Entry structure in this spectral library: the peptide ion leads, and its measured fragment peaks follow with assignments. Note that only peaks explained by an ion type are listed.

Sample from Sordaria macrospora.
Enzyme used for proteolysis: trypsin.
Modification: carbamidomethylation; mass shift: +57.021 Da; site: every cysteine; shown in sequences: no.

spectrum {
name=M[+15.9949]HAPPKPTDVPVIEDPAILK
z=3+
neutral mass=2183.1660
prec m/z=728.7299
ProductMz	Relative intensity	Ion
221.1032	18	b2-CH4SO
260.1976	11	y2
282.1812	8	PAI internal
284.1244	14	DPA internal
285.1007	38	b2
292.1401	12	b3-CH4SO
323.2070	19	PPK internal
356.1378	50	b3
541.3705	83	y5
554.2812	19	PVIED internal
636.3356	16	PPKPTD internal
656.3987	11	y6
707.3950	10	precursor-CH4SO(3+)
785.4370	24	y7
898.5210	46	y8
941.5521	12	y18-H2O(2+)
991.4749	24	b9
997.5928	19	y9
1090.5380	36	b10
1094.6472	100	y10
1643.7811	9	b15
}
Certainty: secure, 99%

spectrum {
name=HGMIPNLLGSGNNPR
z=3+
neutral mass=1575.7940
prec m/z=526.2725
ProductMz	Relative intensity	Ion
110.0691	5	H immonium
171.1128	2	LG internal
175.1181	4	y1
195.0876	2	b2
212.1021	8	PN internal
255.1451	6	y2-NH3
268.6348	1	b5(2+)
272.1710	6	y2
308.1179	2	b3-H2O
325.1862	2	IPN internal
326.1271	7	b3
369.1876	1	y3-NH3
382.2001	1	b7(2+)
411.2171	6	a4
439.2114	35	b4
500.2578	3	y4
557.2776	9	y5
622.3140	3	a6
644.3112	14	y6
650.3079	60	b6
683.3226	6	y7-H2O
684.3040	3	y7-NH3
701.3311	100	y7
735.3950	7	a7
746.3660	1	b7-NH3
763.3921	32	b7
796.4108	2	y8-H2O
814.4161	18	y8
927.4921	1	y9
}
Certainty: secure, 99%

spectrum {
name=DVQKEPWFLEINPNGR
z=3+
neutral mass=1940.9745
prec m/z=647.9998
ProductMz	Relative intensity	Ion
175.1193	6	y1
187.1077	40	a2
212.1048	2	NP internal
215.1027	12	b2
215.1396	8	LE-CO internal
222.1231	4	y4(2+)
228.1339	4	VQ internal
232.1379	2	y2
233.1655	3	FL-CO internal
243.1341	11	LE internal
256.1445	3	PW-CO internal
257.1606	2	QK internal
261.1612	4	FL internal
284.1397	12	PW internal
329.1580	1	y3-NH3
343.1615	4	b3
390.2031	3	FLE internal
425.2290	2	y4-H2O
426.2083	12	y4-NH3
431.2088	4	PWF internal
443.2363	100	y4
471.2537	2	b4
515.7617	2	b8(2+)
540.2579	10	y5-NH3
544.2949	3	PWFL internal
557.2797	77	y5
582.2848	5	b5-H2O
600.2986	16	b5
670.3633	73	y6
673.3385	5	PWFLE internal
697.3483	2	b6
781.3848	7	y7-H2O
799.4041	74	y7
883.4361	19	b7
884.4273	16	b15(2+)
912.4891	47	y8
1002.5100	4	a8
1030.4916	22	b8
1059.5469	19	y9
1272.6479	4	b10
}
Certainty: secure, 99%

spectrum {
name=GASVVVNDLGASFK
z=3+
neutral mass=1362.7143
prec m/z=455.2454
ProductMz	Relative intensity	Ion
120.0809	9	F immonium
129.0659	16	b2
129.1020	7	y1-H2O
130.0861	6	y1-NH3
147.1128	14	y1
159.1124	16	SV-CO internal
171.1491	15	VV-CO internal
187.1078	14	SV internal
198.0873	8	b3-H2O
199.1440	9	VV internal
202.0823	1	ND-CO internal
216.0975	14	b3
230.0768	6	ND internal
268.1653	2	SVV-H2O internal
276.1709	2	y2-H2O
286.1753	9	SVV internal
287.1711	3	a4
294.1808	12	y2
297.1550	19	b4-H2O
315.1659	13	b4
329.1438	7	VND internal
381.2128	17	y3
386.2393	5	a5
396.2236	15	b5-H2O
414.2330	12	b5
428.2139	8	VVND internal
452.2484	8	y4
485.3094	2	a6
491.2586	5	y5-H2O
495.2946	7	b6-H2O
509.2715	100	y5
513.3009	2	b6
622.3547	18	y6
724.3588	4	b8-H2O
737.3849	11	y7
742.3672	5	b8
833.4174	2	y8-H2O
834.3970	5	y8-NH3
851.4251	20	y8
950.5015	11	y9
}
Certainty: secure, 99%